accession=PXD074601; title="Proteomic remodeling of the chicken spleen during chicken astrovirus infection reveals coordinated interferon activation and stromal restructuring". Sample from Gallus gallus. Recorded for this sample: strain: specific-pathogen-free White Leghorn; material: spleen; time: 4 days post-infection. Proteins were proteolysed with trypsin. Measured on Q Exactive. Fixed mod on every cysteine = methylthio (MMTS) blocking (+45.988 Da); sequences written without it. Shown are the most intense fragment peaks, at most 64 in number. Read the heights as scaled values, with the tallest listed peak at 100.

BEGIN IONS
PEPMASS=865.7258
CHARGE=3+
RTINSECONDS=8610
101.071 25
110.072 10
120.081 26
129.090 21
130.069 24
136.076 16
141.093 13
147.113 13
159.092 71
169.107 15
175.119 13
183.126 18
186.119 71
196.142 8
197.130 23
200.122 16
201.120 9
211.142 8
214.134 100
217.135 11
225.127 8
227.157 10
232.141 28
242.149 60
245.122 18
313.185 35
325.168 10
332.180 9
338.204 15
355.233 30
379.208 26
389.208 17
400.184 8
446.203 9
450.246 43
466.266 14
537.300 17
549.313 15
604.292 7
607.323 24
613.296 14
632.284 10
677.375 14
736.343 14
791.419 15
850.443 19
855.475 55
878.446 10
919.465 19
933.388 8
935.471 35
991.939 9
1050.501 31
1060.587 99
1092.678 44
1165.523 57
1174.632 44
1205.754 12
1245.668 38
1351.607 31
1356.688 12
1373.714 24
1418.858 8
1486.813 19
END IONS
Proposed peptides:
* NVVDGQPFSNWWDN(+0.98)GSNQVAFGR	99%
Elemental formula: C115H159N33O37 | Matched intensity: 34% | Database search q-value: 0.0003 | Order taken from the database: N1-V3, D4-Q6, P7-W11
Peak assignments: y1 +R = 175.119 | y2 +G = 232.141 | y3 +F = 379.208 | y4 +A = 450.246 | y5 +V = 549.313 | y6 +Q = 677.375 | y7 +N = 791.419 | y8 +S = 878.446 | y9 +G = 935.471 | y10 +N(+0.98) = 1050.501 | y11 +D = 1165.523 | y12 +W = 1351.607 | y17(2+) = 991.939 | b3 +NVV = 313.185 | b6 +DGQ = 613.296 | int. VDGQ = 400.184 | int. PFSN = 446.203 | int. PFSNW = 632.284 | immonium Q = 101.071 | immonium F = 120.081 | immonium W = 159.092